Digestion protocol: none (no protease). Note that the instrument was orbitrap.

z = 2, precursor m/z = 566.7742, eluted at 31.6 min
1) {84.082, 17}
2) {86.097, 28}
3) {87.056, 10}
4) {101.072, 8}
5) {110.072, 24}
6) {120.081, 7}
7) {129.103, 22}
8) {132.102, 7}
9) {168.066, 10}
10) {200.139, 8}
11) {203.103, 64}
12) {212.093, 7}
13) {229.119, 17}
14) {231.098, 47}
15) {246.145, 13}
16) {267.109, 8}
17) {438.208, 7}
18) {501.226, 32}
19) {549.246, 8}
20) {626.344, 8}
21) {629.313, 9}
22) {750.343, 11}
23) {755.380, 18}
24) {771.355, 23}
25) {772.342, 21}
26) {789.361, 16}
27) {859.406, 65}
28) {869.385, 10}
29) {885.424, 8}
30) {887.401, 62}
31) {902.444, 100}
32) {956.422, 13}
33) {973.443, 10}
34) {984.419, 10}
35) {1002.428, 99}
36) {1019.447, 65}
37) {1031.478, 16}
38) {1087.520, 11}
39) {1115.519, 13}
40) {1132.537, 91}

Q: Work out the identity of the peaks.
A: 132.10 -> y1 +I; 246.15 -> y2 +N; 755.38 -> y6; 902.44 -> y7 +F; 231.10 -> b2 +TE; 750.34 -> b6; 887.40 -> b7 +H; 501.23 -> b8++ +N; 229.12 -> y2-NH3; 885.42 -> y7-NH3; 869.39 -> b7-H2O; 984.42 -> b8-NH3; 203.10 -> a2; 859.41 -> a7; 1132.54 -> p; 86.10 -> L/I immonium; 87.06 -> N immonium; 110.07 -> H immonium; 120.08 -> F immonium

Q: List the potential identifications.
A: TEFERSHNI
ID confidence: 0.99

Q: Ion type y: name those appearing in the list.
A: y1, y2, y6 and y7.